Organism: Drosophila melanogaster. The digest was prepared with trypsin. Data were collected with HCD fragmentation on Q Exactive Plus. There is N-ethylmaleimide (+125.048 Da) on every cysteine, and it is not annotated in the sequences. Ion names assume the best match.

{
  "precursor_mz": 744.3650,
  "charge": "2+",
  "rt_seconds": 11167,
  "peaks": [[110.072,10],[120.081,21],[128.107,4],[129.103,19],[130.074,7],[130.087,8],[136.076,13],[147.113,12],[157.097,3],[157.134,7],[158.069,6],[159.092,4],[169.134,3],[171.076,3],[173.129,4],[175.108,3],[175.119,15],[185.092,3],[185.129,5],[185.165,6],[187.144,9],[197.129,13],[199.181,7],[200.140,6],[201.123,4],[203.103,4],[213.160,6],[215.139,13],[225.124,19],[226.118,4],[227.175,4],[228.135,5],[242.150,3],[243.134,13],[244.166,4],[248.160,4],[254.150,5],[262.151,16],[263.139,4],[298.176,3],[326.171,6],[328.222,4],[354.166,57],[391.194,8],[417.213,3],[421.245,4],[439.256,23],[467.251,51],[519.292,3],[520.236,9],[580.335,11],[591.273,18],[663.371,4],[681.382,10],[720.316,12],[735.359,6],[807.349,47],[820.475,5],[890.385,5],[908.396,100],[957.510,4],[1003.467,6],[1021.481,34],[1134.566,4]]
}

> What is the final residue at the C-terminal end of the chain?
Arginine [R].

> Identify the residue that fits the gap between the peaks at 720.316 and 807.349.
The residue mass of serine (S) is 87.032, which matches the gap of 87.033.

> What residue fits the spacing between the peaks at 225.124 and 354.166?
The observed gap, 129.042, agrees with the residue mass of glutamate (E), 129.043.

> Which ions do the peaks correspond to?
y1 175.119
internal-LT-CO 187.144
a2 197.129
internal-LL-CO 199.181
internal-LT 215.139
b2 225.124
internal-LL 227.175
internal-LE 243.134
y2 262.151
a3 326.171
internal-LLT 328.222
b3 354.166
y3 391.194
a4 439.256
b4 467.251
y4 520.236
b5 580.335
y5 591.273
b6-H2O 663.371
b6 681.382
y6 720.316
precursor-H2O(2+) 735.359
y7 807.349
y8-H2O 890.385
y8 908.396
y9-H2O 1003.467
y9 1021.481
y10 1134.566

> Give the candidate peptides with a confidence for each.
[Gln->pyro-Glu]-QLELLTSEAEESR
Confidence in the match: very strong

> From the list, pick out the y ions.
y1, y2, y3, y4, y5, y6, y7, y8, y9 and y10.